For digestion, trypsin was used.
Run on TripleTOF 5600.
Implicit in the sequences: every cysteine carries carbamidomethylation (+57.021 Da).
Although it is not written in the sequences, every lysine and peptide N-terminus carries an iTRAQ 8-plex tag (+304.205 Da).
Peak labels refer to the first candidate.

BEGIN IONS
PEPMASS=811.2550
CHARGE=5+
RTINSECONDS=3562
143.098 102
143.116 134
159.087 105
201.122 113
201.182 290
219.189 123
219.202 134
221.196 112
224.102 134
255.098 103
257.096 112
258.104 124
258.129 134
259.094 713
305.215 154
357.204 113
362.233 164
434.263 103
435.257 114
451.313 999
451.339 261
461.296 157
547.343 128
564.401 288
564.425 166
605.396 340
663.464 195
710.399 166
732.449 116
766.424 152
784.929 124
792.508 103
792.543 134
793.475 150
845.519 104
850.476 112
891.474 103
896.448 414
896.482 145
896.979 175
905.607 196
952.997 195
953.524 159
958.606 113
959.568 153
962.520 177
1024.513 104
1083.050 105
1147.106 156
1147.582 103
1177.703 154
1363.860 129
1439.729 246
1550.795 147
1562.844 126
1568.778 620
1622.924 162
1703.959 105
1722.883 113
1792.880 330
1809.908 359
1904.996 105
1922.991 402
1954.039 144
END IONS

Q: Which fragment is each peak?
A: 305.215 (intact tag), 434.263 (b1), 451.313 (y1), 547.343 (b2), 564.401 (y2), 663.464 (y3), 792.508 (y4), 845.519 (b5), 896.448 (b15-H2O^2), 905.607 (y5), 952.997 (b16-H2O^2), 958.606 (b6), 1083.050 (b18^2), 1147.106 (b20^2), 1177.703 (y8), 1439.729 (b11), 1550.795 (b12-H2O), 1568.778 (b12), 1722.883 (b14), 1792.880 (b15-NH3), 1809.908 (b15), 1904.996 (b16-H2O), 1922.991 (b16)

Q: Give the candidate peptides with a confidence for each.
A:
1. EIGQLIHDGGDEPGSLLEAGLAADVLGNTLEVIK, 99%